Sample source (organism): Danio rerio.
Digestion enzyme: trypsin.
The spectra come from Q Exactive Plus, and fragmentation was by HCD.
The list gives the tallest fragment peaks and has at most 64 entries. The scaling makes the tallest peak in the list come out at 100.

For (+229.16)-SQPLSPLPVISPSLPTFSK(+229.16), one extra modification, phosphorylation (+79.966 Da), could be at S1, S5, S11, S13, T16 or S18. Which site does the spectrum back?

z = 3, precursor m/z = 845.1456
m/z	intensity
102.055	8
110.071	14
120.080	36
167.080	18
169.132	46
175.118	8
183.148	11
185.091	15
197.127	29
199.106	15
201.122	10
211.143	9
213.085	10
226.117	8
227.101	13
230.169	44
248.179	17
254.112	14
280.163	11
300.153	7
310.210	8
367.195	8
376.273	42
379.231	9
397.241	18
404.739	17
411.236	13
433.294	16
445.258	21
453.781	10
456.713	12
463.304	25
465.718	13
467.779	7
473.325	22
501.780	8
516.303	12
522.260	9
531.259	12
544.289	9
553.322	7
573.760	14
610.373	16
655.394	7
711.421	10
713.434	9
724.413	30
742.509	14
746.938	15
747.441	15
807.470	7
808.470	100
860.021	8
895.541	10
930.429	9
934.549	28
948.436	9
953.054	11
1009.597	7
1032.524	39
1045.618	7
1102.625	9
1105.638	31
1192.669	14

It sits on S5: (+229.16)-SQPLS(+79.97)PLPVISPSLPTFSK(+229.16). A modification at S5 accounts for b2 at 445.258 and b4 at 655.394, whereas one at S1 does not. Placement on S5 fits b7 at 1032.524 and y9 at 1192.669; placement on S11 does not. Looking at b7 at 1032.524, y8 at 1105.638 and y9 at 1192.669, the match is with S5, not with S13.

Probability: 0.90
Identified fragments:
mz,ion
120.080,imm. F
230.169,tag ion
310.210,internal LPV
376.273,y1
397.241,internal PVIS
404.739,y5^2
445.258,b2
463.304,y2
553.322,y8^2
610.373,y3
655.394,b4
711.421,y4
724.413,b5-H3PO4
808.470,y5
934.549,b7-H3PO4
1032.524,b7
1105.638,y8
1192.669,y9